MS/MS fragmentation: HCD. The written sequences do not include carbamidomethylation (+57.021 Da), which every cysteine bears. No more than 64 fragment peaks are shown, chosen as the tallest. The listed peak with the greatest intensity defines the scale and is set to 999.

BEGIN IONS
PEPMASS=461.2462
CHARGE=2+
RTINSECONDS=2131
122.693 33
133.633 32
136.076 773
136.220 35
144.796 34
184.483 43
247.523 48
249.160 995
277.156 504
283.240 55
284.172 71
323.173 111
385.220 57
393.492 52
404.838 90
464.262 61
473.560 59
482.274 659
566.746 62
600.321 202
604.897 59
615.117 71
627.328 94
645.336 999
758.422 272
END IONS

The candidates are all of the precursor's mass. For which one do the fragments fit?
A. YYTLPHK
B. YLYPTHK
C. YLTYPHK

B fits best. The number of matched b and y ions is 2 for A, 7 for B and 5 for C.

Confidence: near certain, 99%
Identified fragments:
mz,ion
136.076,imm Y
249.160,a2+
277.156,b2+
284.172,y2+
323.173,y5++
385.220,y3+
464.262,y4-H2O+
482.274,y4+
627.328,y5-H2O+
645.336,y5+
758.422,y6+